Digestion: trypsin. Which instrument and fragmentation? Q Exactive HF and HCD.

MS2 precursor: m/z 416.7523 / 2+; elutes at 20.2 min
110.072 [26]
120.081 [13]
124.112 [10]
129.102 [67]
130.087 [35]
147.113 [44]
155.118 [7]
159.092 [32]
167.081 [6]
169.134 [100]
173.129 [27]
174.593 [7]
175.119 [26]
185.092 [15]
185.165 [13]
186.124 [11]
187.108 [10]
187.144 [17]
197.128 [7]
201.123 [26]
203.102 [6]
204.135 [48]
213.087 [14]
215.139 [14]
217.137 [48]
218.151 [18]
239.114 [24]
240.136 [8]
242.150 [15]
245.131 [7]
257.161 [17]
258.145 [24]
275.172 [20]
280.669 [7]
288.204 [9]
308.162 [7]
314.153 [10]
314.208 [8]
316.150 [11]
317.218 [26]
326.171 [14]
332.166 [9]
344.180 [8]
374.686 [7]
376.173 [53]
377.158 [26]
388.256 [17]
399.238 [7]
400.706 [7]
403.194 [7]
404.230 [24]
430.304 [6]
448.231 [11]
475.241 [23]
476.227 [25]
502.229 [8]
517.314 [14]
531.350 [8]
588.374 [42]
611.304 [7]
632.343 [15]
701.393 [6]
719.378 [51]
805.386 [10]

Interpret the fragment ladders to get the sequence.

The precursor m/z of 416.7523 at charge 2+ translates to a neutral mass of 831.490 Da.

y series (read from the C-terminus; start 19.018, water plus a proton):
y1 147.113: +128.095 = K
y2 275.172: +128.059 = Q
y3 388.256: +113.084 = L/I
y5 588.374: +200.118 = a gap that could be L/I + S, or T + V
Beyond the last y ion, up to the whole peptide (MH+): 244.12 = a gap that could be F + P, or L/I + M

b series, read from the N-terminus, starting from a proton (1.007):
b2 245.131: +244.124 = a gap that could be F + P, or L/I + M
b3 332.166: +87.035 = S

The complement of y 388.256 lies 113.08 from b 332.166: L/I

Sequence with mass gaps: [244.124 Da]SLLQK. I and L are not distinguished.

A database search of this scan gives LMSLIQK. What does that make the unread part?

LM weighs 244.125, for the gap of 244.124.
The peptide's calculated mass is 831.489 Da.

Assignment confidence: 0.99
Peaks accounted for: 129.102 -> y(1)-H2O, 217.137 -> a(2), 147.113 -> y(1), 588.374 -> y(5), 130.087 -> y(1)-NH3, 258.145 -> y(2)-NH3, 275.172 -> y(2), 257.161 -> y(2)-H2O, 388.256 -> y(3), 314.153 -> b(3)-H2O, 332.166 -> b(3), 314.208 -> SLI internal, 245.131 -> b(2)